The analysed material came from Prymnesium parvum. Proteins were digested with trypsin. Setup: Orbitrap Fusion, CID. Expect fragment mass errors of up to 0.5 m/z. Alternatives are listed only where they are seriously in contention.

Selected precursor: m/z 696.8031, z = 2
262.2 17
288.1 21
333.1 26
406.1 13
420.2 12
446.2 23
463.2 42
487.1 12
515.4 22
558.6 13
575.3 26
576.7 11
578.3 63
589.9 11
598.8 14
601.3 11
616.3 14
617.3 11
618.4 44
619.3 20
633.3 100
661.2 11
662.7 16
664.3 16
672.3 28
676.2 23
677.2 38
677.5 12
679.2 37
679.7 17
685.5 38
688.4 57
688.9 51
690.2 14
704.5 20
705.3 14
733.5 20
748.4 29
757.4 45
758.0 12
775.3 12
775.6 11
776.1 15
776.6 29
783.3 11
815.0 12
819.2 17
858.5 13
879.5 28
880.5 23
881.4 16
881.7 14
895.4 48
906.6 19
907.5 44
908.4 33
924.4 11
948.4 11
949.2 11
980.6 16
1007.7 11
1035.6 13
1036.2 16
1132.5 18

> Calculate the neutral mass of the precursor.
It comes to 1391.592 Da, via (m/z − 1.00728) × 2.

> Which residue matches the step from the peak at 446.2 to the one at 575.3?
The spacing of 129.1 matches glutamate (E), whose residue mass is 129.0.

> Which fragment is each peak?
672.3 = b7-NH3+ | 575.3 = y5+ | 333.1 = y3+ | 446.2 = y4+ | 288.1 = b3+ | 262.2 = y2+ | 487.1 = b5+ | 775.3 = y7+ | 661.2 = a7+

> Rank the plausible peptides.
DGDAQMAEELASR
Est. probability: 0.99